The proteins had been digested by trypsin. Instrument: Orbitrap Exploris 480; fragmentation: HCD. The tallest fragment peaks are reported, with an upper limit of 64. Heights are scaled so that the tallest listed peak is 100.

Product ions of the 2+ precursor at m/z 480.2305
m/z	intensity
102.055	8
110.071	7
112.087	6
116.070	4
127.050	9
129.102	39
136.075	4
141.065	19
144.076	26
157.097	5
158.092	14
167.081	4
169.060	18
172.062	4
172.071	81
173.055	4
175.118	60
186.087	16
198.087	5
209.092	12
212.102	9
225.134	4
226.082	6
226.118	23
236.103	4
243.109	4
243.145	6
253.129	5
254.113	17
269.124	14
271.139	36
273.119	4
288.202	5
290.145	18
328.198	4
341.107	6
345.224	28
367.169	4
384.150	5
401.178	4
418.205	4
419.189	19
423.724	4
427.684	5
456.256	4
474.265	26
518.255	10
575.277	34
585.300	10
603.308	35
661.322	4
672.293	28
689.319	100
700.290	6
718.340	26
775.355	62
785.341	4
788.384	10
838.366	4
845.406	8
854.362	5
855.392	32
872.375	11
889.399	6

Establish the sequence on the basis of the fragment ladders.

The precursor at m/z 480.2305 with charge 2+ has a neutral mass of 958.446 Da.

For the y series, read from the C-terminus and start from water plus a proton (19.018):
y1 175.118: +156.100 = R
y2 290.145: +115.027 = D
y3 419.189: +129.044 = E
y4 518.255: +99.066 = V
y5 575.277: +57.022 = G
y6 689.319: +114.042 = N
y7 788.384: +99.065 = V
y8 845.406: +57.022 = G
Last y ion to MH+: 114.05 = N

In the b series, reading runs from the N-terminus and begins at a proton (1.007):
b2 172.071: +171.064 = tentatively G + N, order unknown
b3 271.139: +99.068 = V
b 785.341: +514.202 = a stretch of undetermined residues
Last b ion to whole peptide (MH+, less water): 156.10 = R

This spectrum was matched to NGVNGVEDR, which has a computed mass of 958.447 Da.

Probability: 99%
Peak annotations: 175.118 is y_1; 290.145 is y_2; 419.189 is y_3; 518.255 is y_4; 575.277 is y_5; 689.319 is y_6; 788.384 is y_7; 845.406 is y_8; 172.071 is b_2; 271.139 is b_3; 785.341 is b_8; 158.092 is y_1-NH3; 273.119 is y_2-NH3; 401.178 is y_3-H2O; 672.293 is y_6-NH3; 253.129 is b_3-H2O; 254.113 is b_3-NH3; 367.169 is b_4-H2O; 144.076 is a_2; 243.145 is a_3; 129.102 is int. GV-CO; 157.097 is int. GV; 102.055 is imm E; 112.087 is imm R-NH3